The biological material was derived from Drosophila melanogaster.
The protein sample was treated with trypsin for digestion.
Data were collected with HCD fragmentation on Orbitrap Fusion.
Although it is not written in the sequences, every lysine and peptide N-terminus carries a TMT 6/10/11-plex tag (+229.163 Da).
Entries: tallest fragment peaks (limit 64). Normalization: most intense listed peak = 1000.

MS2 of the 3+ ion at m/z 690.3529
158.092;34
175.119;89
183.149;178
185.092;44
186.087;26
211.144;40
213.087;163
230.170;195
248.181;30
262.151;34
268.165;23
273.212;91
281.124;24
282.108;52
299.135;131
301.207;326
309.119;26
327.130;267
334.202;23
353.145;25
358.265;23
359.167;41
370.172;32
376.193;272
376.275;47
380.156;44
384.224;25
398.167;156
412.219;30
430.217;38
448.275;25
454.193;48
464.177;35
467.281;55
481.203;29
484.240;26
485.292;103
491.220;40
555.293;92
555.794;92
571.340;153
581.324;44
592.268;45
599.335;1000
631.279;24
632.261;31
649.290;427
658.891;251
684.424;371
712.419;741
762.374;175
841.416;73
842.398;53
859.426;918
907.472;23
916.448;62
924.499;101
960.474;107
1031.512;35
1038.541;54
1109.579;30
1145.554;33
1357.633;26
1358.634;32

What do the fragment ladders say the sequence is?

Precursor record: m/z 690.3529 | charge 3+ | neutral mass 2068.037 Da.

y series, C-terminal residue first, counted from water plus a proton (19.018):
y1 175.119: +156.101 = R
y2 262.151: +87.032 = S
y3 376.193: +114.042 = N
y4 491.220: +115.027 = D
y5 592.268: +101.048 = T
y6 649.290: +57.022 = G
y7 762.374: +113.084 = L/I
y8 859.426: +97.052 = P
y9 960.474: +101.048 = T
y10 1031.512: +71.038 = A
y11 1145.554: +114.042 = N
y13 1357.633: +212.079 = a mass that would fit D + P
Spacing between the final y ion and MH+: 711.41 = a stretch that the mass alone does not identify

b ions in order from the N-terminus, measured from a proton (1.007):
b1 301.207: +300.200 = A with the terminal +229.16
b3 485.292: +184.085 = a mass that would fit P + S
b4 599.335: +114.043 = N
b5 712.419: +113.084 = L/I
b7 924.499: +212.080 = a mass that would fit D + P
b8 1038.541: +114.042 = N
b9 1109.579: +71.038 = A

Reading, N- to C-terminus: A[184.085 Da]NL[212.080 Da]NATPLGTDNSR (unresolved stretches are given as masses). Read L as L or I.

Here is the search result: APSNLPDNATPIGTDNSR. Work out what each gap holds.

PS accounts for the 184.085 gap (calc. 184.085).
PD accounts for the 212.080 gap (calc. 212.080).
Whole peptide: calculated 2068.039 Da, measured 2068.037.

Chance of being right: 99%
Annotated peaks: 158.09: y(1)-NH3+, 175.12: y(1)+, 183.15: int. LP-CO, 185.09: int. PS, 186.09: int. NA, 211.14: int. LP, 213.09: int. PD, 230.17: intact tag, 262.15: y(2)+, 268.17: int. PIG, 273.21: a(1)+, 281.12: int. PSN-H2O, 299.14: int. PSN, 301.21: b(1)+, 327.13: int. PDN, 359.17: y(3)-NH3+, 376.19: y(3)+, 398.17: int. PDNA, 412.22: int. PSNL, 430.22: y(8)++, 467.28: b(3)-H2O+, 484.24: int. PIGTD, 485.29: b(3)+, 491.22: y(4)+, 571.34: a(4)+, 581.32: b(4)-H2O+, 592.27: y(5)+, 599.34: b(4)+, 631.28: y(6)-H2O+, 632.26: y(6)-NH3+, 649.29: y(6)+, 684.42: a(5)+, 712.42: b(5)+, 762.37: y(7)+, 841.42: y(8)-H2O+, 842.40: y(8)-NH3+, 859.43: y(8)+, 907.47: b(7)-NH3+, 924.50: b(7)+, 960.47: y(9)+, 1031.51: y(10)+, 1038.54: b(8)+, 1109.58: b(9)+, 1145.55: y(11)+, 1357.63: y(13)+, 1358.63: y(13)+ isotope